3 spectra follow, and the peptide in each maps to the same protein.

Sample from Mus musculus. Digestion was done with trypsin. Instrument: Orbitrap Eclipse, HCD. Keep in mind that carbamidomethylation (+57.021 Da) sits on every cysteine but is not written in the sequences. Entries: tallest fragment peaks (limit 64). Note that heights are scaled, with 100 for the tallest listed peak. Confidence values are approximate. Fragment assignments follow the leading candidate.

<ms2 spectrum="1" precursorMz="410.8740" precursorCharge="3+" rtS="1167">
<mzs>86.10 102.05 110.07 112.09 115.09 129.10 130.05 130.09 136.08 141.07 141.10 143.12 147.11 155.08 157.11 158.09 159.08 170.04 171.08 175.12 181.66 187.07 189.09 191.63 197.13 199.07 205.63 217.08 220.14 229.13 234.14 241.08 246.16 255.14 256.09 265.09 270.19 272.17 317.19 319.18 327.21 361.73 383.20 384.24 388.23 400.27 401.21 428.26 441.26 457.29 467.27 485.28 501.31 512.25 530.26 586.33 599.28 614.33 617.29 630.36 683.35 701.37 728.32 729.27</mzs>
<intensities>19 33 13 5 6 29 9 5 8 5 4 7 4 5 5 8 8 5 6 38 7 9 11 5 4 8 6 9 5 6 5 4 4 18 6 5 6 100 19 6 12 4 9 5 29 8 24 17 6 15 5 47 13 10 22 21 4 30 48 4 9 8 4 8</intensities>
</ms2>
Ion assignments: y1 = 175.12, y2 = 272.17, y3 = 401.21, y4 = 530.26, y5 = 617.29, b2 = 270.19, b3 = 327.21, b4 = 428.26, b5 = 485.28, b6 = 614.33, y1-H2O = 157.11, y1-NH3 = 158.09, y2-NH3 = 255.14, y3-H2O = 383.20, y4-H2O = 512.25, y5-H2O = 599.28, y6-H2O = 728.32, b4-H2O++ = 205.63, b5-H2O = 467.27, b5-H2O++ = 234.14, b7-H2O = 683.35, a4 = 400.27, a5 = 457.29, a6 = 586.33, internal GT-H2O = 141.07, internal GT = 159.08, internal GE = 187.07, internal ES-CO = 189.09, internal ES-H2O = 199.07, internal ES = 217.08, Imm-L/I = 86.10, Imm-E = 102.05, Imm-R-NH3 = 112.09
Candidate: RLGTGESEEPR (high)

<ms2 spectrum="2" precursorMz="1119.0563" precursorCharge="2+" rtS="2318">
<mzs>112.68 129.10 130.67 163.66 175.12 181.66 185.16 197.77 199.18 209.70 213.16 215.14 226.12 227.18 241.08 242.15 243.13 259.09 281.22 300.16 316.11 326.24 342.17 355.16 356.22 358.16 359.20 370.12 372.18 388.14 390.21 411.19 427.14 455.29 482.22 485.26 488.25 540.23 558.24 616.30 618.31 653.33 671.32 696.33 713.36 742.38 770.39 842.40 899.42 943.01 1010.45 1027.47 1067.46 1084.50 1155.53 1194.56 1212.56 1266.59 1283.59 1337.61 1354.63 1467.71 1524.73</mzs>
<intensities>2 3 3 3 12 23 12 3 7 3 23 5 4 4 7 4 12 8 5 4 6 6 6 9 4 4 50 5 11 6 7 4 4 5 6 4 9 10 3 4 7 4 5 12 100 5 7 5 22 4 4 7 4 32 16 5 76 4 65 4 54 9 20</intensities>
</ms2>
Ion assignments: y1 = 175.12, y3 = 359.20, y4 = 488.25, y5 = 616.30, y6 = 713.36, y7 = 842.40, y8 = 899.42, y9 = 1027.47, y10 = 1084.50, y11 = 1155.53, y12 = 1212.56, y13 = 1283.59, y14 = 1354.63, y15 = 1467.71, b2 = 213.16, b3 = 326.24, b4 = 455.29, b7 = 770.39, b16 = 1524.73, y3-NH3 = 342.17, y6-NH3 = 696.33, y9-NH3 = 1010.45, y10-NH3 = 1067.46, y14-NH3 = 1337.61, a2 = 185.16, internal LL-CO = 199.18, internal LE-CO = 215.14, internal PQ = 226.12, internal LL = 227.18, internal EE-H2O = 241.08, internal GLA = 242.15, internal LE = 243.13, internal EE = 259.09, internal EEG = 316.11, internal EPQ = 355.16, internal EEE-H2O = 370.12, internal LEE = 372.18, internal EEE = 388.14, internal LLEE = 485.26
Candidate: VLLEEEGLAAGAGQGEPQEPSR (high)

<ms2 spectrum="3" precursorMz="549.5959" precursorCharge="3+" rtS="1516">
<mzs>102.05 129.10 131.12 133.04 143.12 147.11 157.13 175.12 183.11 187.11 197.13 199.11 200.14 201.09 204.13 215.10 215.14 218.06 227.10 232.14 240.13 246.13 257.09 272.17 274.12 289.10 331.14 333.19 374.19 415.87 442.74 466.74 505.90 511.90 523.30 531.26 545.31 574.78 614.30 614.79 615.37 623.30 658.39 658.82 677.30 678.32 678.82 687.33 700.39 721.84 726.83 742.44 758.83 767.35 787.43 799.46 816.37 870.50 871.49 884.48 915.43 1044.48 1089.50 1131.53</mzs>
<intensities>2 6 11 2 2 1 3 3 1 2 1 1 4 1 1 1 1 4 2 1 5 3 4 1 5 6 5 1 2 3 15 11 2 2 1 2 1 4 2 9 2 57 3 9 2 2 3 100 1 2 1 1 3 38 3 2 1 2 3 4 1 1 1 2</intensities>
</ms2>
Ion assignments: y1 = 175.12, y2 = 232.14, y6 = 677.30, y8++ = 466.74, y9++ = 531.26, y10++ = 574.78, y11++ = 623.30, y12++ = 658.82, y13++ = 687.33, y14++ = 767.35, y14+++ = 511.90, b2 = 274.12, b3 = 331.14, y7-NH3 = 816.37, y9-NH3 = 1044.48, y10-NH3 = 1131.53, y11-H2O++ = 614.30, y11-NH3++ = 614.79, y13-H2O++ = 678.32, y13-NH3++ = 678.82, y14-NH3++ = 758.83, a2 = 246.13, internal CG = 218.06, internal CGA = 289.10, Imm-E = 102.05, Imm-C(cam) = 133.04
Candidate: LCGAPSEVRECGVGR (high)

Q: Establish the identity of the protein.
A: 182 kDa tankyrase-1-binding protein (Tnks1bp1, P58871).